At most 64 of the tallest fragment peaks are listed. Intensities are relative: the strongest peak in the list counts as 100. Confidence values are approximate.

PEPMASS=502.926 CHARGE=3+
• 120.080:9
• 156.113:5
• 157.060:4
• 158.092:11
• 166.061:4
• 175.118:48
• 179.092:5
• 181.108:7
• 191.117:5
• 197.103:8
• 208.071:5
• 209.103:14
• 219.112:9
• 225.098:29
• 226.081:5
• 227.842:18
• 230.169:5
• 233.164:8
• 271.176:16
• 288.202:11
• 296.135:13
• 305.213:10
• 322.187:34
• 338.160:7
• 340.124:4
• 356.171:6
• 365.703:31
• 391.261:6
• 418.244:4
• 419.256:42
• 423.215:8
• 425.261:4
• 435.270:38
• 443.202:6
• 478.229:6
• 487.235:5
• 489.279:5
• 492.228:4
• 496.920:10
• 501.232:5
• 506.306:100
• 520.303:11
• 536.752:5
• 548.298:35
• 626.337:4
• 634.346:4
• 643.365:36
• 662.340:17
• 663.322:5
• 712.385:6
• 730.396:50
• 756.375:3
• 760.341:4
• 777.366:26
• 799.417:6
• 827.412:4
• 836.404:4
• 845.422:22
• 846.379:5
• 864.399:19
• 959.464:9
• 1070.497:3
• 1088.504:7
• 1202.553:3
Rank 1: [TMTpro]-NENN[Deamidated]SHAFIR
Est. probability: 0.99
Mods: a TMTpro tag on the N-terminus and deamidation on N4
Chemical formula: C58[13C]7H100N18[15N]2O21
Monoisotopic mass: 1505.7547 Da
Share of listed intensity explained: 88%
Cleavages seen: 9 of 9
Source protein: Sister chromatid cohesion protein PDS5 homolog B (PDS5B, Q9NTI5)
Residues: 1032-1041
Species: Homo sapiens
Matched peaks: imm F 120.080, y1-NH3 158.092, y1 175.118, int HA-CO 181.108, int AF-CO 191.117, int SH-CO 197.103, int HA 209.103, int AF 219.112, int SH 225.098, y2-NH3 271.176, y2 288.202, int SHA 296.135, cleaved tag 305.213, y5²⁺ 322.187, int N[Deamidated]SH 340.124, int HAF 356.171, y6²⁺ 365.703, a1 391.261, y3-NH3 418.244, b1 419.256, y7²⁺ 423.215, y3 435.270, int SHAF 443.202, y4-NH3 489.279, b6-H2O²⁺ 492.228, precursor-H2O³⁺ 496.920, b6²⁺ 501.232, y4 506.306, a2 520.303, b7²⁺ 536.752, b2 548.298, y5-NH3 626.337, a3 634.346, y5 643.365, b3 662.340, y6-H2O 712.385, y6 730.396, b4-NH3 760.341, b4 777.366, y7-H2O 827.412, a5 836.404, y7 845.422, b5 864.399, y8 959.464, y9-H2O 1070.497, y9 1088.504

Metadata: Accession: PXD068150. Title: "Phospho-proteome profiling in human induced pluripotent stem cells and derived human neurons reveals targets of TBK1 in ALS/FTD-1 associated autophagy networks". Sample from Homo sapiens. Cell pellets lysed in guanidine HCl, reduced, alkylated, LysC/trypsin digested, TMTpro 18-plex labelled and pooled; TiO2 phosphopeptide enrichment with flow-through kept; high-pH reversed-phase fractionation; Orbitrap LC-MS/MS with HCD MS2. The sample: method: TMTpro 18-plex, Orbitrap HCD MS2. Digestion: trypsin. MS/MS fragmentation: HCD.